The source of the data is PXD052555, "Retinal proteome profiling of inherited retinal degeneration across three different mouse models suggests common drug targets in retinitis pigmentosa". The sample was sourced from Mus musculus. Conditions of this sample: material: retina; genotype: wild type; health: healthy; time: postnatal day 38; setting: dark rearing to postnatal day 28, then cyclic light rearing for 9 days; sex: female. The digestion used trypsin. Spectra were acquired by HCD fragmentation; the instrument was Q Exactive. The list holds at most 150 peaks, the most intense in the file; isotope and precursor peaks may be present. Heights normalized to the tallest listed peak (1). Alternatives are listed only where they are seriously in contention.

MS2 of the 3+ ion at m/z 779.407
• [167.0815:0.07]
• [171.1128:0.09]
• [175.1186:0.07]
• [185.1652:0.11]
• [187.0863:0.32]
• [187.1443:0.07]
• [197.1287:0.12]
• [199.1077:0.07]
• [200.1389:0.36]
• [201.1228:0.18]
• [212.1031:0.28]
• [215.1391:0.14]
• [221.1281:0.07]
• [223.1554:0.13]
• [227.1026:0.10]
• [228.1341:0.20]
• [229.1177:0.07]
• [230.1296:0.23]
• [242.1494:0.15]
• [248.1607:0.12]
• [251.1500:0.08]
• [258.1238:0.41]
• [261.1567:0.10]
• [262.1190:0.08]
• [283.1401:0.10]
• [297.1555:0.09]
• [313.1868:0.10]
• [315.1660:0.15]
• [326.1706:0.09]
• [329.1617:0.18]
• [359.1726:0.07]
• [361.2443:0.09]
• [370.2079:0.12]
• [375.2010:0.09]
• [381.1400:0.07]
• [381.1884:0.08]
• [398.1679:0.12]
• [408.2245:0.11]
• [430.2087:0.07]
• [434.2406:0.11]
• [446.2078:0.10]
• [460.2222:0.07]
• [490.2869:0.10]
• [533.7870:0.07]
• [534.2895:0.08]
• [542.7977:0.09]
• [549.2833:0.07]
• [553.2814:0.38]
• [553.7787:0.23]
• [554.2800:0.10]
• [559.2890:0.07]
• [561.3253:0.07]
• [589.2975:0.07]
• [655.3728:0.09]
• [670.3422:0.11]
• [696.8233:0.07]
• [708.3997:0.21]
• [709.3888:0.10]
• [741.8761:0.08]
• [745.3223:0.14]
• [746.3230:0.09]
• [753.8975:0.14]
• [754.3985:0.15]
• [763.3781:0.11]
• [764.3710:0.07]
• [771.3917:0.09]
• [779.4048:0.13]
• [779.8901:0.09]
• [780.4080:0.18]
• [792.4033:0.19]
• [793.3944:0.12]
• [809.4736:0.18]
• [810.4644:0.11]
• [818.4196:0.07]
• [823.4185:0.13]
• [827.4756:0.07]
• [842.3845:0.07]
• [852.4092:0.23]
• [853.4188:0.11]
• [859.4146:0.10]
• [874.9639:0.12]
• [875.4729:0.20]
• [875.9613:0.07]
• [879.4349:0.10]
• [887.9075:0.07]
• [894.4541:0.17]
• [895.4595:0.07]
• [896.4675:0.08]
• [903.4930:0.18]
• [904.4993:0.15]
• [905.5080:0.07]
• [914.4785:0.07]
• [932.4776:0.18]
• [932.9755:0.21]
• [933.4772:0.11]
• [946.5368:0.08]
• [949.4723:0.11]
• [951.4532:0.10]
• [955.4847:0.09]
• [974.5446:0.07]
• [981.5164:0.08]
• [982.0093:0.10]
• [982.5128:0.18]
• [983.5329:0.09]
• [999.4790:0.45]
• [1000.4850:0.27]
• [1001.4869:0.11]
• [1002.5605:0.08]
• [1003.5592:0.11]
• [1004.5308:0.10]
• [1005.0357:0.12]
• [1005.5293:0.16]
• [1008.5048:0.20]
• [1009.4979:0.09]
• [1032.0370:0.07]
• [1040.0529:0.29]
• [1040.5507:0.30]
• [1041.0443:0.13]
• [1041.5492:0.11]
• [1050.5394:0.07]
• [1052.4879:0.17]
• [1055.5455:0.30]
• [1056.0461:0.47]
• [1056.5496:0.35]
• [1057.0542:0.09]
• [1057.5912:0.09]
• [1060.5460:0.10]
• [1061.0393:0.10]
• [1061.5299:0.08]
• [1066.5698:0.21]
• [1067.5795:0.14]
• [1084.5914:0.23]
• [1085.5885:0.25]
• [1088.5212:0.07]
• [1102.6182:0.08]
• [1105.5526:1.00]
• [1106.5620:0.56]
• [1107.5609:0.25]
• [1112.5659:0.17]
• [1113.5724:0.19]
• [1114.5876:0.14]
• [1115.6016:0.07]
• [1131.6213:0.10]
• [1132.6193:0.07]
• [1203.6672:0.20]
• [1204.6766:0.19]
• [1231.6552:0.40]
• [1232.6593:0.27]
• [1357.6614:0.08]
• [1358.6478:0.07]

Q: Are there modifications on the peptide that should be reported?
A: No, there is none to report.

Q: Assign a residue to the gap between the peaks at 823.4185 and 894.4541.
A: The interval measures 71.0356 and matches alanine (A), residue mass 71.0371.

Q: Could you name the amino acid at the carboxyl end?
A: Residue: lysine (K).

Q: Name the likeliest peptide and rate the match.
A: AWAVARLSQTFPNADFAEITK
Est. probability: 99%

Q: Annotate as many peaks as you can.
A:
1105.5526,y10
1106.5620,y10 M+1
258.1238,b2
1231.6552,b11
553.2814,y10++
1040.5507,y19++ M+1
1040.0529,y19++
1232.6593,b11 M+1
1107.5609,y10 M+2
1085.5885,b10 M+1
1084.5914,b10
230.1296,a2
553.7787,y10++ M+1
708.3997,y6
1066.5698,b10-H2O
1203.6672,a11
1008.5048,y9
1204.6766,a11 M+1
329.1617,b3
894.4541,y8
1005.5293,y18++ M+2
242.1494,AVA internal
1067.5795,b10-H2O M+1
823.4185,y7
779.4048,precursor+++
1041.0443,y19++ M+2
248.1607,y2
398.1679,PNAD internal
1005.0357,y18++ M+1
1041.5492,y19++ M+3
1004.5308,y18++
490.2869,y4
554.2800,y10++ M+2
283.1401,PNA internal
879.4349,b16-H2O++
983.5329,b9
655.3728,b6
542.7977,b10++
361.2443,y3
534.2895,b10-NH3++
430.2087,FPNA internal
533.7870,b10-H2O++
460.2222,TFPN internal
1088.5212,y10-NH3
561.3253,y5
359.1726,FPN internal
895.4595,y8 M+1

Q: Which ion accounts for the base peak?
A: The peak at m/z 1105.5526 comes from y10, that is, the last 10 residues (PNADFAEITK), charge 1+.

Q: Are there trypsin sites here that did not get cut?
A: 1: after R6.